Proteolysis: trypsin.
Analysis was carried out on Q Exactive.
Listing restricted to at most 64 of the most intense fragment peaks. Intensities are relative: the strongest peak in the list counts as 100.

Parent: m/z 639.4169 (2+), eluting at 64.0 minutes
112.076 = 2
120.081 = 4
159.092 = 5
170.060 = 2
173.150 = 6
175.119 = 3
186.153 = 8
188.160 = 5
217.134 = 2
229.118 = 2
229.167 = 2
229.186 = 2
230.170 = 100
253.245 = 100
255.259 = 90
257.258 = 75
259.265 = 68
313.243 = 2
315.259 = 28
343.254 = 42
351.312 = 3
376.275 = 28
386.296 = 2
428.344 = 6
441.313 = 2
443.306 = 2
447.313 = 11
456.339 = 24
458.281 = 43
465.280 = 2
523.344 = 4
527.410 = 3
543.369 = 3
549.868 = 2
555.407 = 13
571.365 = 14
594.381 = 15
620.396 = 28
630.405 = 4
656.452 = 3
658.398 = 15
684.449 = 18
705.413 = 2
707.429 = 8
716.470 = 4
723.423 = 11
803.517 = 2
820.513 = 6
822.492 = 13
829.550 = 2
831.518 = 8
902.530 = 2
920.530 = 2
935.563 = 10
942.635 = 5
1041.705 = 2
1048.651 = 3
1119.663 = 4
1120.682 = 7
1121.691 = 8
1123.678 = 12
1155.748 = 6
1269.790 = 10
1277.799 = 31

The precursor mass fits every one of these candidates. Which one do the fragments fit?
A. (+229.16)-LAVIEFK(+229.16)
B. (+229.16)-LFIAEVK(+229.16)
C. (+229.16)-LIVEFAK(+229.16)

Answer: C ((+229.16)-LIVEFAK(+229.16)).

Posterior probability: 99%
Matched peaks: 120.081 F immonium; 230.170 cleaved tag; 315.259 a1; 343.254 b1; 376.275 y1; 428.344 a2; 447.313 y2; 456.339 b2; 527.410 a3; 555.407 b3; 594.381 y3; 630.405 precursor-H2O^2; 656.452 a4; 684.449 b4; 705.413 y4-H2O; 723.423 y4; 822.492 y5; 831.518 b5
Likely interfering peptide: (+229.16)-IDLSPFK(+229.16) (2+), giving 458.281 b2; 523.344 y2; 571.365 b3; 620.396 y3; 658.398 b4; 707.429 y4; 820.513 y5